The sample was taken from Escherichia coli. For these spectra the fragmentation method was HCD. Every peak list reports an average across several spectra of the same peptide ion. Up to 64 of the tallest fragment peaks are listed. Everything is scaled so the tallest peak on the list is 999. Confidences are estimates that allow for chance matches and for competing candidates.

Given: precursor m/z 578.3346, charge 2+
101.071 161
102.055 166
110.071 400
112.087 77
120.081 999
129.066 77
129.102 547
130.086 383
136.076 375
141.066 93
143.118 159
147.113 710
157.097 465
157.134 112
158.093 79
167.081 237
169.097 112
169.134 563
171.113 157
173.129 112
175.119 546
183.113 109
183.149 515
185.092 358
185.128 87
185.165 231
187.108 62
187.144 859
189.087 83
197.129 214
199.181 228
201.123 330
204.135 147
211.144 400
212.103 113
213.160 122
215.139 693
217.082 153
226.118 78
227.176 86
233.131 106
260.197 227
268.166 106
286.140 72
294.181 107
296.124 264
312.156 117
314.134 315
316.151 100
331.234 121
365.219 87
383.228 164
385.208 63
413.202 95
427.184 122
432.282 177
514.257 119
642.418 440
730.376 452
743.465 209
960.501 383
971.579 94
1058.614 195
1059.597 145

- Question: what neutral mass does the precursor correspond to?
  1154.655 Da, where the mass equals 2 times (m/z − 1.00728).

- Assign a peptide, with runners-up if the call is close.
  1) PSEVTPLTALK - 0.99

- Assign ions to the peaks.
  102.055 [E immonium], 129.102 [y1-H2O], 130.086 [y1-NH3], 147.113 [y1], 157.097 [a2], 167.081 [b2-H2O], 185.092 [b2], 260.197 [y2], 286.140 [a3], 296.124 [b3-H2O], 314.134 [b3], 316.151 [internal SEV], 331.234 [y3], 383.228 [internal PLTA], 385.208 [a4], 413.202 [b4], 432.282 [y4], 642.418 [y6], 743.465 [y7], 971.579 [y9], 1058.614 [y10]

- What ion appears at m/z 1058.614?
  You are looking at y10 at m/z 1058.614, which corresponds to the last 10 residues (SEVTPLTALK), charge 1+.

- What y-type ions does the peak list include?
  y1, y2, y3, y4, y6, y7, y9 and y10.